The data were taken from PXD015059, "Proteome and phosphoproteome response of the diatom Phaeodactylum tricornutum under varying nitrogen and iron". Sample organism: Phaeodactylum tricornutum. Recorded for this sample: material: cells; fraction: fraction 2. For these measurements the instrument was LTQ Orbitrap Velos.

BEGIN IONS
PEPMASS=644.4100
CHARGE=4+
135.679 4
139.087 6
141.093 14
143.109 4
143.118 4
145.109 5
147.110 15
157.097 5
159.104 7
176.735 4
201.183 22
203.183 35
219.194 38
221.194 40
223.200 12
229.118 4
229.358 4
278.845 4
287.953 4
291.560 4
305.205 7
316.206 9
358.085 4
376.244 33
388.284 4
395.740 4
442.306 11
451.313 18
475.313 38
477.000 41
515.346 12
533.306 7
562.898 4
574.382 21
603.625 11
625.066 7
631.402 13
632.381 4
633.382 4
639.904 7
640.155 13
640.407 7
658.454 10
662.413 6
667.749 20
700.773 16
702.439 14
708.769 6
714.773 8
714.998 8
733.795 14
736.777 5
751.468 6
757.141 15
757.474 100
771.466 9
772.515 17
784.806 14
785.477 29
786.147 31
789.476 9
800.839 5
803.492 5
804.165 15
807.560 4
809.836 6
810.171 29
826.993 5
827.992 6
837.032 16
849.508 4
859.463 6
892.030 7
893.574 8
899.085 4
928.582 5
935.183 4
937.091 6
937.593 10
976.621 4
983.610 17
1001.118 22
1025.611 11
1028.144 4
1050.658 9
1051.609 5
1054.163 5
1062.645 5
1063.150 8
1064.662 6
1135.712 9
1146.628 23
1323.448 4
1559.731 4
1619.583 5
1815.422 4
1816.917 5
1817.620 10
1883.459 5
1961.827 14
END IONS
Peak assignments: whole tag at 305.21; b1 at 376.24; y2^2+ at 442.31; y1 at 451.31; b2 at 475.31; y4^3+ at 477.00; y5^3+ at 515.35; b3 at 574.38; y8^3+ at 625.07; b4 at 631.40; parent-H2O^4+ at 639.90; parent-NH3^4+ at 640.16; parent-NH3^4+ isotope at 640.41; y3^2+ at 658.45; y10^3+ at 667.75; y11^3+ at 700.77; b5 at 702.44; b12^3+ at 708.77; y4^2+ at 715.00; y12^3+ at 733.80; b6-H2O at 771.47; y5^2+ at 772.52; b6 at 789.48; y6^2+ at 837.03; y7^2+ at 893.57; y8-NH3^2+ at 928.58; y8^2+ at 937.09; y8^2+ isotope at 937.59; y10^2+ at 1001.12; y11^2+ at 1050.66; b12^2+ at 1062.65; b12^2+ isotope at 1063.15; b9 at 1146.63
Possible identities:
- [iTRAQ8plex]-AVVGASLEDIK[iTRAQ8plex]K[iTRAQ8plex]K[iTRAQ8plex] 0.99
Chemical formula: C88[13C]28H204N28[15N]4O31
Theoretical neutral mass: 2573.6191 Da
Precursor mass error: -3.2 ppm
Explained intensity: 39%